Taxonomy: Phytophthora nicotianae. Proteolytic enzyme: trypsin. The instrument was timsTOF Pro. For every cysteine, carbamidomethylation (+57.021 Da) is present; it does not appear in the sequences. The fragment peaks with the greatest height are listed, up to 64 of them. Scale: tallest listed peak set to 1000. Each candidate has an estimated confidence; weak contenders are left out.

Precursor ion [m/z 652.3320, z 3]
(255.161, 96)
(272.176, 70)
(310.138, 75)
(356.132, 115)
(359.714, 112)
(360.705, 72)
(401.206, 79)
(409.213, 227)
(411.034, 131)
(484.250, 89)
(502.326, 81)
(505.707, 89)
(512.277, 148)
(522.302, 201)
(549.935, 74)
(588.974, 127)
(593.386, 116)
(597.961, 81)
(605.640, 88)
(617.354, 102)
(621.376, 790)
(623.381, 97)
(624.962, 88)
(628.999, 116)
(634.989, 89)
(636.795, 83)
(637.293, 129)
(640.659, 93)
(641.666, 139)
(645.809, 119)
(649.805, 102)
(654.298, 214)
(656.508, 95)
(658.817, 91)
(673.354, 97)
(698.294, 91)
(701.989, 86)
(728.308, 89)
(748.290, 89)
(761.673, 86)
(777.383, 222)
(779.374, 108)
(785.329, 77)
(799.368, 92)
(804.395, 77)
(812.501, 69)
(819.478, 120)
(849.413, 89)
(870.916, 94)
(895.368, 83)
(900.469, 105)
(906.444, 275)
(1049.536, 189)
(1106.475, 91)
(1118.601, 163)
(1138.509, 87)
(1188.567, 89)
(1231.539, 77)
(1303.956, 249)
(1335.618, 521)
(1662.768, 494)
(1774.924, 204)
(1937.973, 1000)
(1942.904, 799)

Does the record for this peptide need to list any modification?
No modifications to list.

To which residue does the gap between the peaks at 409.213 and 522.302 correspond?
Gap: 113.089 | Match: leucine or isoleucine (L/I) | Residue mass: 113.084

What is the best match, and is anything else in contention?
ASHILVPTETECDEILK
Confidence: 0.99

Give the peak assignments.
502.326: y4; 617.354: y5; 777.383: y6; 409.213: b4; 522.302: b5; 621.376: b6; 359.714: b7 2+; 819.478: b8; 658.817: y11-H2O 2+

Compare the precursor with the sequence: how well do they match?
Using the theoretical m/z of 652.3312, one obtains an error of +1.2 ppm.

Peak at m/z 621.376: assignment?
The peak at m/z 621.376 belongs to b6, i.e. the first 6 residues (ASHILV), charge 1+.

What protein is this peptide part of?
Peptidyl-prolyl cis-trans isomerase (L914_10461, W2N6T0), residues 38 to 54; number of other genes with the same peptide: 2.

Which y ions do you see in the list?
y4, y5 and y6.